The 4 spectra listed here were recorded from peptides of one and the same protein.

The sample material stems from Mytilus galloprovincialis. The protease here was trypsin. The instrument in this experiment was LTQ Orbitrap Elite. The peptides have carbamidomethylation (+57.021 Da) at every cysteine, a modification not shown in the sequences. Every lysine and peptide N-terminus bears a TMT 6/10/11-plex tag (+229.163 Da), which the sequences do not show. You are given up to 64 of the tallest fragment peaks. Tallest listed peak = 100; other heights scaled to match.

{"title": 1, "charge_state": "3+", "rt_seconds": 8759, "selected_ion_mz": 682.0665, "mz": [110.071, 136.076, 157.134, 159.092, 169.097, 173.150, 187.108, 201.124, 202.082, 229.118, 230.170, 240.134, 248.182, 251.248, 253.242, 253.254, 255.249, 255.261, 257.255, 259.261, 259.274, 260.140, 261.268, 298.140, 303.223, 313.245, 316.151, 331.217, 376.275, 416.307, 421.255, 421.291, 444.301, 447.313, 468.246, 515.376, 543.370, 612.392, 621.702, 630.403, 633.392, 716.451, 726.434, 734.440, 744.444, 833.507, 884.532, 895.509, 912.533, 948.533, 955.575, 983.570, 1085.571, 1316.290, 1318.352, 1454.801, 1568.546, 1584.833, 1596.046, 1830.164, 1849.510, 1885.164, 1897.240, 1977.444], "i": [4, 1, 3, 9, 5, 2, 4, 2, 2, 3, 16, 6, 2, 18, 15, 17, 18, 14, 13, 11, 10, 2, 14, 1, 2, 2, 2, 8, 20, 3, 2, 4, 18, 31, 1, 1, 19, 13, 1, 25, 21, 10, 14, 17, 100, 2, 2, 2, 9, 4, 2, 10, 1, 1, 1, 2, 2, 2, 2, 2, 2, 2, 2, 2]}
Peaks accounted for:
m/z 159.092: imm(W)
m/z 169.097: internal-PA
m/z 187.108: internal-VS
m/z 201.124: internal-VT
m/z 202.082: internal-SN
m/z 229.118: internal-ID
m/z 230.170: intact tag
m/z 240.134: internal-PAA
m/z 298.140: internal-DVT-H2O
m/z 303.223: a1
m/z 316.151: internal-DVT
m/z 331.217: b1
m/z 376.275: y1
m/z 416.307: a2
m/z 444.301: b2
m/z 447.313: y2
m/z 468.246: internal-PAAID
m/z 515.376: a3
m/z 543.370: b3
m/z 612.392: b4-H2O
m/z 630.403: b4
m/z 633.392: y3
m/z 716.451: a5
m/z 726.434: b5-H2O
m/z 734.440: y4
m/z 744.444: b5
m/z 833.507: y5
m/z 895.509: b7-NH3
m/z 912.533: b7
m/z 948.533: y6
m/z 955.575: a8
m/z 983.570: b8
Candidates: {"TIVSNPAAIDVTWAK": "99%"}

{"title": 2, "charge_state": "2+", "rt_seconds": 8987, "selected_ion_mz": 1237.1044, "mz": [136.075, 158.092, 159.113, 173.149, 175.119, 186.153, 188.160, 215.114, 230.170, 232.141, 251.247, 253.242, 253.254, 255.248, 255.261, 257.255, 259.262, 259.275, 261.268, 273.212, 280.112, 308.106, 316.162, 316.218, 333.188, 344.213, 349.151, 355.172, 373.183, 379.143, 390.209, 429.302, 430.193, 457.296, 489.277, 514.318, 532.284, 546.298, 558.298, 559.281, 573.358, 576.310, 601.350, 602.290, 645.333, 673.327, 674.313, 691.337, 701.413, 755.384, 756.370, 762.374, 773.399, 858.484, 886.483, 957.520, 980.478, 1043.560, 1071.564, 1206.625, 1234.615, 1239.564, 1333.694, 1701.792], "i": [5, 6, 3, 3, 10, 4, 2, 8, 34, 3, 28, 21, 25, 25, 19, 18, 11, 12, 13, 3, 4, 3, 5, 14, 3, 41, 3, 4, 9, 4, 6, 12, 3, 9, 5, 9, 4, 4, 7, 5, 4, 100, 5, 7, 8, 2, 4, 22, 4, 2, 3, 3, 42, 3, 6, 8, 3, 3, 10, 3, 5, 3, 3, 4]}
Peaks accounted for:
m/z 136.075: imm(Y)
m/z 158.092: y1-NH3
m/z 175.119: y1
m/z 215.114: y2-NH3
m/z 230.170: intact tag
m/z 232.141: y2
m/z 280.112: internal-CF-CO
m/z 308.106: internal-CF
m/z 316.162: y3-NH3
m/z 316.218: a1
m/z 333.188: y3
m/z 344.213: b1
m/z 349.151: internal-ANY
m/z 373.183: y4-NH3
m/z 379.143: internal-CFA
m/z 390.209: y4
m/z 429.302: a2
m/z 457.296: b2
m/z 489.277: y5
m/z 514.318: b3
m/z 558.298: y6-H2O
m/z 559.281: y6-NH3
m/z 573.358: a4
m/z 576.310: y6
m/z 601.350: b4
m/z 673.327: y7-H2O
m/z 674.313: y7-NH3
m/z 691.337: y7
m/z 755.384: b6-H2O
m/z 756.370: b6-NH3
m/z 762.374: y8
m/z 773.399: b6
m/z 858.484: a7
m/z 886.483: b7
m/z 957.520: b8
m/z 980.478: y10
m/z 1043.560: a9
m/z 1071.564: b9
m/z 1206.625: a10
m/z 1234.615: b10
m/z 1333.694: b11
Candidates: {"NIGSGDIANYVCFAAN(+0.98)SVGTGR": "99%"}

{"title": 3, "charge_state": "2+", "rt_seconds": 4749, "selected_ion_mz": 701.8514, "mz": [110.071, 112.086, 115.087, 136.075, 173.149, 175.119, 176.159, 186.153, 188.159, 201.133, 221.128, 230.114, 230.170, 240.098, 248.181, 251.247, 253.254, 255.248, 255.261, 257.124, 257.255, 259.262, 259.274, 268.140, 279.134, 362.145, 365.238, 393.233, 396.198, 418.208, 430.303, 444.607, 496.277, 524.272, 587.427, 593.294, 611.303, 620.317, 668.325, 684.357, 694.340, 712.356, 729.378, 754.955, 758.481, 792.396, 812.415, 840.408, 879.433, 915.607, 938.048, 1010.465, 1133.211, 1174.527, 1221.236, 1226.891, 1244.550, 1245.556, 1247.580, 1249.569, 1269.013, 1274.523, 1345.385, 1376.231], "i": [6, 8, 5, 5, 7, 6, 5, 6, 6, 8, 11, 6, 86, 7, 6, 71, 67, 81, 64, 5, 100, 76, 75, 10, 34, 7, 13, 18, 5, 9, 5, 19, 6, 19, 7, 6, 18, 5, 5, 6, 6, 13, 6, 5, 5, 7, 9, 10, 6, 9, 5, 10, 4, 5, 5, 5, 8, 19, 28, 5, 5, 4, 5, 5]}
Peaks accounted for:
m/z 112.086: imm(R-NH3)
m/z 136.075: imm(Y)
m/z 230.170: intact tag
m/z 279.134: y2
m/z 365.238: a1
m/z 393.233: b1
m/z 418.208: y3-NH3
m/z 496.277: a2
m/z 524.272: b2
m/z 593.294: b3-H2O
m/z 611.303: b3
m/z 684.357: a4
m/z 694.340: b4-H2O
m/z 712.356: b4
m/z 792.396: y6
m/z 812.415: a5
m/z 840.408: b5
m/z 879.433: y7
m/z 1010.465: y8
Candidates: {"YMSTQQRPY": "99%"}

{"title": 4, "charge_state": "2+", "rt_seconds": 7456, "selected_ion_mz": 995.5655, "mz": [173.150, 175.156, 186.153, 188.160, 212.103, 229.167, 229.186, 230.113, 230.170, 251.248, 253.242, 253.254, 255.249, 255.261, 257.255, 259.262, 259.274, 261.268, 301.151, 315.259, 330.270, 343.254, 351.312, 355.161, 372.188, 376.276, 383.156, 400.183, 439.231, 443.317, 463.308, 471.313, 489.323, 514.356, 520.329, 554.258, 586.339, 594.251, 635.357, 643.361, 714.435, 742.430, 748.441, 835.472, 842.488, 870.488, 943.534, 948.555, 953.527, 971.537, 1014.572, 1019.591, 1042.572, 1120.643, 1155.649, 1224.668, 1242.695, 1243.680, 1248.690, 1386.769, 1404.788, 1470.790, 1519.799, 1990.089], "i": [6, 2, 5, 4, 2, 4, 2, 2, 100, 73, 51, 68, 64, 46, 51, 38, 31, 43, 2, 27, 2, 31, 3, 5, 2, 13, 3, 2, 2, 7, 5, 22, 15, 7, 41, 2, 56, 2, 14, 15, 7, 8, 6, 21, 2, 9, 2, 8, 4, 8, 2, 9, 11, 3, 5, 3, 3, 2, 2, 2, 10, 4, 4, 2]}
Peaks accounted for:
m/z 230.170: intact tag
m/z 301.151: internal-QTA
m/z 315.259: a1
m/z 343.254: b1
m/z 376.276: y1
m/z 400.183: internal-QN(+0.98)GV
m/z 443.317: a2
m/z 463.308: y2
m/z 471.313: b2
m/z 520.329: y3
m/z 586.339: b3
m/z 635.357: y4
m/z 643.361: b4
m/z 714.435: a5
m/z 742.430: b5
m/z 748.441: y5
m/z 835.472: y6
m/z 842.488: a6
m/z 870.488: b6
m/z 948.555: y7
m/z 953.527: b7-H2O
m/z 971.537: b7
m/z 1014.572: a8
m/z 1019.591: y8
m/z 1042.572: b8
m/z 1120.643: y9
m/z 1155.649: b9
m/z 1224.668: b10-H2O
m/z 1242.695: b10
m/z 1248.690: y10
m/z 1386.769: y12-H2O
m/z 1404.788: y12
m/z 1470.790: b12
Candidates: {"IQN(+0.98)GVQTAISIDGSK": "99%"}

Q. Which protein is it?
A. Hemicentin (MGAL_10B047027, A0A8B6FU41).